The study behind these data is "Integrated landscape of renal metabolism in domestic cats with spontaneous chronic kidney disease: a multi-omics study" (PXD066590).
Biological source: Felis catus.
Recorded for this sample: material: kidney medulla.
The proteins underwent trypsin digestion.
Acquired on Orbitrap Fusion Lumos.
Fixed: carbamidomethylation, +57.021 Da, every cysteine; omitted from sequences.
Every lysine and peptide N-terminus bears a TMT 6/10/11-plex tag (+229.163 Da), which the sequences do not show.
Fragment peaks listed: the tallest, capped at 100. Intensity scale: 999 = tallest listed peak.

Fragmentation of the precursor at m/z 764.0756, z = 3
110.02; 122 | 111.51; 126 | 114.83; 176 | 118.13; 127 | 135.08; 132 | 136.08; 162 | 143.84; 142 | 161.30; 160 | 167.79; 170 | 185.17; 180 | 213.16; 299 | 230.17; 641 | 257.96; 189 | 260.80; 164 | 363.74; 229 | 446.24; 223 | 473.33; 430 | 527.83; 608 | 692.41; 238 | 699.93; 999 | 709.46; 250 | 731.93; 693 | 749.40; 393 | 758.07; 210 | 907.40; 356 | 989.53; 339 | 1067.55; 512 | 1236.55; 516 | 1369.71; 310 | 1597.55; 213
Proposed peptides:
  SESQMDITDINTPRPK | probable
Modifications: only the fixed ones; Precursor error: +0.4 ppm; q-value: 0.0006; From protein: Neprilysin (MME, A0ABI7WS94); Species: Felis catus
Fragment matches:
y2: 473.33
y4 2+: 363.74
y7 2+: 527.83
y10 2+: 692.41
b2: 446.24
b6: 907.40
b9: 1236.55
y4-NH3: 709.46
precursor-H2O 3+: 758.07
tag ion: 230.17